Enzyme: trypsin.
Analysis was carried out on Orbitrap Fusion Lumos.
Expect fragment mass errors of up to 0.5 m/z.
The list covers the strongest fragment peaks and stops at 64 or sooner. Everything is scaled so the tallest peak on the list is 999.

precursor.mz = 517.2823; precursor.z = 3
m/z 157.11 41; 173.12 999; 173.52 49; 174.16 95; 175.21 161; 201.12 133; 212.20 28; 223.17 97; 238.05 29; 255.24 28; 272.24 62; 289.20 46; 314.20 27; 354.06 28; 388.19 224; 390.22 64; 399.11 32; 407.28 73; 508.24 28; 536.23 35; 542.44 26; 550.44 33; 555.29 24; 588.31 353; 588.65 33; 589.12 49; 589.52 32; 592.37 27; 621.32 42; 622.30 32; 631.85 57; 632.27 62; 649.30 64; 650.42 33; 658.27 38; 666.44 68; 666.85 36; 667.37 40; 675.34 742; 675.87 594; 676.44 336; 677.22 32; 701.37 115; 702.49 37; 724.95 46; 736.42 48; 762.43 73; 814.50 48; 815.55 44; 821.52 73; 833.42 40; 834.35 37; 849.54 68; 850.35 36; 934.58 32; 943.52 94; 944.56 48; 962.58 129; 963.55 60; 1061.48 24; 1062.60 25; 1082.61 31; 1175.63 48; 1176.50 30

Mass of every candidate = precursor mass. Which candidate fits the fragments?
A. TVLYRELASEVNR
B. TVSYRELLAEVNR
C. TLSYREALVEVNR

Select B (TVSYRELLAEVNR). b and y ions with a match: 8 for A, 16 for B and 7 for C.

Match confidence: 0.99
Labelled peaks: 173.12 a2+, 675.34 y11++, 588.31 y5+, 388.19 y3+, 175.21 y1+, 201.12 b2+, 962.58 b8+, 701.37 y6+, 943.52 y8+, 849.54 b7+, 963.55 b8+ 13C, 814.50 y7+, 736.42 b6+, 724.95 y12++, 289.20 y2+, 157.11 y1-H2O+, 702.49 y6+ 13C, 850.35 b7+ 13C, 550.44 y9++, 1082.61 y9-NH3+